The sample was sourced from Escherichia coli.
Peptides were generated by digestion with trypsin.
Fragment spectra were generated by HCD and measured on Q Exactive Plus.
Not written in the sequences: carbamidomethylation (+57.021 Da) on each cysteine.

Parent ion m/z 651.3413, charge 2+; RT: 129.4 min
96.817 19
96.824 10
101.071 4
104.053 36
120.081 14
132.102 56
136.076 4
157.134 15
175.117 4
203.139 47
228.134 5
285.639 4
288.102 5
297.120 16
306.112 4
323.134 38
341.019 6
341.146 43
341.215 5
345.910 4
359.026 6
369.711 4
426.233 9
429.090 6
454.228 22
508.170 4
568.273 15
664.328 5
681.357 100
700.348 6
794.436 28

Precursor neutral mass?
From (m/z − 1.00728) × 2 we get 1300.668 Da.

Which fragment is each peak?
101.071,imm. Q
104.053,imm. M
132.102,y1
203.139,y2
228.134,internal IN
288.102,internal SSM-H2O
306.112,internal SSM
323.134,b3-H2O
341.146,b3
341.215,internal INL
426.233,a4
454.228,b4
568.273,b5
664.328,b6-NH3
681.357,b6
794.436,b7

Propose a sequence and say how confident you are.
(pyro)-QTQINLLSSMAI (prob. 0.99)

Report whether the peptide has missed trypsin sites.
There are none.

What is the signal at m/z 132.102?
The ion y1 accounts for m/z 132.102: the last residue (I), charge 1+.

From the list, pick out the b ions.
b3, b4, b5, b6 and b7.

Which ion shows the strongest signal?
m/z 681.357 is b6: the first 6 residues (QTQINL), charge 1+.